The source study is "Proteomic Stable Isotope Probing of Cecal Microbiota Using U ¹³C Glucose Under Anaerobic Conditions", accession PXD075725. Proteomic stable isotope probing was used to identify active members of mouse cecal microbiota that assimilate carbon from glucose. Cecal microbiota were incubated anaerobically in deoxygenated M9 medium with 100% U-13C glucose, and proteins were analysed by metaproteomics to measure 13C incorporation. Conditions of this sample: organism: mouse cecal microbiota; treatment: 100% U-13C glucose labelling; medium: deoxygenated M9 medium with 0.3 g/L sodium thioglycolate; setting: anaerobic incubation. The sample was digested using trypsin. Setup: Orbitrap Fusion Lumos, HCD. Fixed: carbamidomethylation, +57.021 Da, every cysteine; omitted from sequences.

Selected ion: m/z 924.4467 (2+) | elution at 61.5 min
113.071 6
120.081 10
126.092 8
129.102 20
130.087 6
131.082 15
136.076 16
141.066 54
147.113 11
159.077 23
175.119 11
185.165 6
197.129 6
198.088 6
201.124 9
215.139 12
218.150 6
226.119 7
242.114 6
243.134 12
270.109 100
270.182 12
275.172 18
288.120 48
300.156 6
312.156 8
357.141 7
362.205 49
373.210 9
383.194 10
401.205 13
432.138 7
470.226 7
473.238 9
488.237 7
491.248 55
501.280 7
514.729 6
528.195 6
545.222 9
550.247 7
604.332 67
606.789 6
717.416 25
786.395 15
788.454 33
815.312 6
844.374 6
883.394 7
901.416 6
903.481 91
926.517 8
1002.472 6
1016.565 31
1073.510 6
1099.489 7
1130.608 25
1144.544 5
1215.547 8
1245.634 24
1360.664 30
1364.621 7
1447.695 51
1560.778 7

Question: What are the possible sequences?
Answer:
1. GTELSDDNIDAIIESGAK | 99%

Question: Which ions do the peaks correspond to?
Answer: 129.102 = y_1-H2O; 130.087 = y_1-NH3; 131.082 = a_2; 141.066 = b_2-H2O; 147.113 = y_1; 159.077 = b_2; 201.124 = y_2-NH3; 215.139 = internal EL-CO; 218.150 = y_2; 243.134 = internal EL; 270.109 = b_3-H2O; 275.172 = y_3; 288.120 = b_3; 300.156 = internal IDA; 362.205 = y_4; 373.210 = a_4; 383.194 = b_4-H2O; 401.205 = b_4; 432.138 = internal SDDN; 470.226 = b_5-H2O; 473.238 = y_5-H2O; 488.237 = b_5; 491.248 = y_5; 604.332 = y_6; 717.416 = y_7; 788.454 = y_8; 815.312 = b_8-NH3; 903.481 = y_9; 1016.565 = y_10; 1130.608 = y_11; 1245.634 = y_12; 1360.664 = y_13; 1447.695 = y_14; 1560.778 = y_15

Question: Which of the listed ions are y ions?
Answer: y1, y2, y3, y4, y5, y6, y7, y8, y9, y10, y11, y12, y13, y14 and y15.

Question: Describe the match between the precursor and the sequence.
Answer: Theoretical m/z = 924.4471, thus error = -0.4 ppm.

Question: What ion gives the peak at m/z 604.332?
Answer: The peak at m/z 604.332 comes from y_6, that is, the last 6 residues (IESGAK), charge 1+.